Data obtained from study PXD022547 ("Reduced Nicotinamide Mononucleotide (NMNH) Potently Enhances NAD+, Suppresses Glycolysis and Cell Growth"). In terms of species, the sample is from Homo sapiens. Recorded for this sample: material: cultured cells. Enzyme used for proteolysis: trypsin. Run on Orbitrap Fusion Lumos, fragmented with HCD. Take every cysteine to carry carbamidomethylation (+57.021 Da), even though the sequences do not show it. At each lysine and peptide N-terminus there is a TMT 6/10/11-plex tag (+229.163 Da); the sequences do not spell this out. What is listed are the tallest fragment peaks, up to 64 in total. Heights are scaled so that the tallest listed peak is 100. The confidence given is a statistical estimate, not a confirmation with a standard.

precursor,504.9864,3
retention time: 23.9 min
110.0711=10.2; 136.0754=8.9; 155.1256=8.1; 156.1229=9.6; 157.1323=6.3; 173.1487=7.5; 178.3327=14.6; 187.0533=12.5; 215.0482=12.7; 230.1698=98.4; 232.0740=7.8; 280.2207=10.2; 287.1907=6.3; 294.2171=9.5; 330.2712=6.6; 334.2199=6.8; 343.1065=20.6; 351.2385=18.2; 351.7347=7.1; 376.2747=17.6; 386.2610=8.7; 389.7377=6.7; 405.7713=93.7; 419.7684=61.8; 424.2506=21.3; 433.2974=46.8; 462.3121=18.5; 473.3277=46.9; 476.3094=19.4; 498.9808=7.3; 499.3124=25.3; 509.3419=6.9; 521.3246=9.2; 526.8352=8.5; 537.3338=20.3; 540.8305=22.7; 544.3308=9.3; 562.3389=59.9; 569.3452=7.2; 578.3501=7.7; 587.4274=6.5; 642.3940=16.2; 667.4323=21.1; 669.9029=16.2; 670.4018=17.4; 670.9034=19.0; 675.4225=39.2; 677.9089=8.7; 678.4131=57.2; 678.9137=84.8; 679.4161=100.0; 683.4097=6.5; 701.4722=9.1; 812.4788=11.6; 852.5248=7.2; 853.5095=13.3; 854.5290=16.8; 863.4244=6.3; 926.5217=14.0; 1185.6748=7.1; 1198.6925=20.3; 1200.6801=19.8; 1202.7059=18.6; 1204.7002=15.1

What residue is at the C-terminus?
Lysine, i.e. K.

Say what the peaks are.
376.2747: y1 +K, 433.2974: y2 +G, 562.3389: y3 +E, 675.4225: y4 +L, 812.4788: y5 +H, 926.5217: y6 +N, 587.4274: b1 +K, 294.2171: b1++, 701.4722: b2 +N, 351.2385: b2++, 419.7684: b3++ +H, 476.3094: b4++ +L, 540.8305: b5++ +E, 569.3452: b6++ +G, 544.3308: y3-H2O, 498.9808: parent-H2O+++, 499.3124: parent-NH3+++, 110.0711: imm H, 230.1698: cleaved tag

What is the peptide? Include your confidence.
#1 KNHLEGK (confidence 99%)

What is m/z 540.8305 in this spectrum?
m/z: 540.8305 | Ion: b5++ | Description: the first 5 residues (KNHLE), charge 2+

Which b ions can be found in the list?
b1, b2, b3, b4, b5 and b6.